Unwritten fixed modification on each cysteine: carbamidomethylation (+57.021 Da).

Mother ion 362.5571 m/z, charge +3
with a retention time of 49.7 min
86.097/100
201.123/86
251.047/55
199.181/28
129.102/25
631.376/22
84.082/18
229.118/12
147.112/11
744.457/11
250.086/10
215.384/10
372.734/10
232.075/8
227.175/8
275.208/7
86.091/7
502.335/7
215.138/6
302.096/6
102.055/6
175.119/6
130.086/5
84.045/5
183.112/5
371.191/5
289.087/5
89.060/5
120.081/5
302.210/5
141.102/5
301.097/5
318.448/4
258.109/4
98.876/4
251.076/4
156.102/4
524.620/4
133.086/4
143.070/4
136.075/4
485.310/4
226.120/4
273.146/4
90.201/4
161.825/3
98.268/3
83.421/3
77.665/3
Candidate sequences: {"DLLLEQVKK": "99%"}
PTMs: none | Elemental formula: C49H88N12O15 | Monoisotopic mass: 1084.6492 Da | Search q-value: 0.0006 | Source protein: Protein phosphatase 1 regulatory subunit 12B (PPP1R12B, O60237) | Species: Homo sapiens | Measured neutral mass: 1084.649 Da
Assignments:
86.097/100 (immonium L/I)
201.123/86 (a2)
251.047/55 (none)
199.181/28 (int(LL-CO))
129.102/25 (y1-H2O)
631.376/22 (y5)
84.082/18 (immonium K-NH3)
229.118/12 (b2)
147.112/11 (y1)
744.457/11 (y6)
250.086/10 (none)
215.384/10 (none)
372.734/10 (y6 2+)
232.075/8 (none)
227.175/8 (int(LL))
275.208/7 (y2)
86.091/7 (none)
502.335/7 (y4)
215.138/6 (none)
302.096/6 (none)
102.055/6 (immonium E)
175.119/6 (none)
130.086/5 (y1-NH3)
84.045/5 (immonium E-H2O)
183.112/5 (none)
371.191/5 (int(LEQ))
289.087/5 (none)
89.060/5 (none)
120.081/5 (none)
302.210/5 (none)
141.102/5 (none)
301.097/5 (none)
318.448/4 (none)
258.109/4 (int(EQ))
98.876/4 (none)
251.076/4 (none)
156.102/4 (none)
524.620/4 (none)
133.086/4 (none)
143.070/4 (none)
136.075/4 (none)
485.310/4 (y4-NH3)
226.120/4 (none)
273.146/4 (none)
90.201/4 (none)
161.825/3 (none)
98.268/3 (none)
83.421/3 (none)
77.665/3 (none)

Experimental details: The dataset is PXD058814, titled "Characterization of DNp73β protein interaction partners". This one is from Homo sapiens. Co-IP eluted from Sepharose beads in SDS/DTT; reduction, alkylation, SP3 bead clean-up and overnight trypsin digestion; peptides separated on Ultimate 3000 nanoLC and analysed by data-dependent acquisition on Q Exactive instruments. Recorded for this sample: strain: Saos-2; material: cells; extract: co-immunoprecipitate. Enzyme used for proteolysis: trypsin. MS/MS on Q Exactive HF, fragmentation by HCD.